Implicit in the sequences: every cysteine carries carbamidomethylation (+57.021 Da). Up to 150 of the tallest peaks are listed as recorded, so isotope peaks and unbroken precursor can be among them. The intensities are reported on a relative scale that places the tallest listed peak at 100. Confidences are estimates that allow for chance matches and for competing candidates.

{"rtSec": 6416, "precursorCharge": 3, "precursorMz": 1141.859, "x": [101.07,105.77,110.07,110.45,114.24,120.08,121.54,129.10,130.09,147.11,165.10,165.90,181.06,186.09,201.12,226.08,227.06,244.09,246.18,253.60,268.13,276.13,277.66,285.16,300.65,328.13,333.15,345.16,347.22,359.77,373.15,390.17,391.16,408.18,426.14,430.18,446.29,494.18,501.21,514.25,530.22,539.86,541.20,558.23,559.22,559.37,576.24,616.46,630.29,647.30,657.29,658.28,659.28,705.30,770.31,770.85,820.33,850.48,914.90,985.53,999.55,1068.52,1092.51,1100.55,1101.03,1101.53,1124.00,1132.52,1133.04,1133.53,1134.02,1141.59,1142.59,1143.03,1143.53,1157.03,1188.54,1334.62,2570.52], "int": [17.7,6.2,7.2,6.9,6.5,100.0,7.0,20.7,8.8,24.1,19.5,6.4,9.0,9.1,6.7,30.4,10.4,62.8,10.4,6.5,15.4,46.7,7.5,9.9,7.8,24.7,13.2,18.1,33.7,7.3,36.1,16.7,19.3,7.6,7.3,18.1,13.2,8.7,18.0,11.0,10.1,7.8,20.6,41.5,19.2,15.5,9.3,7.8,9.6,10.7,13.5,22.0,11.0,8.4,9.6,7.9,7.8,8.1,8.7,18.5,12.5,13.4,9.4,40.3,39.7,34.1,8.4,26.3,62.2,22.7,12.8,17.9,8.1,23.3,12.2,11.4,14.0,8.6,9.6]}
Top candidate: ENFQGVEDIQPGM(+15.99)QFQSQTEDGHVM(+15.99)LVTVK, probability 0.90
Formula: C146H227N39O52S2; Share of listed intensity explained: 50%; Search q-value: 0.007; Measured neutral mass: 3422.555 Da
Labelled peaks: 101.07 imm Q, 110.07 imm H, 120.08 imm F, 129.10 y1-H2O, 130.09 y1-NH3, 147.11 y1, 186.09 int(QG), 201.12 int(VT), 226.08 b2-H2O, 227.06 b2-NH3, 244.09 b2, 246.18 y2, 276.13 int(FQ), 285.16 int(QGV), 333.15 int(FQG), 347.22 y3, 373.15 b3-H2O, 390.17 int(NFQ), 391.16 b3, 446.29 y4, 501.21 b4-H2O, 558.23 b5-H2O, 559.37 y5, 576.24 b5, 657.29 b6-H2O, 658.28 b6-NH3, 659.28 b6-NH3 13C, 705.30 int(PGM(+15.99)QFQ), 999.55 y9, 1124.00 y20-NH3^2+, 1132.52 y20^2+

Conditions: Proteins were digested with trypsin. Spectra were recorded on Q Exactive using HCD fragmentation.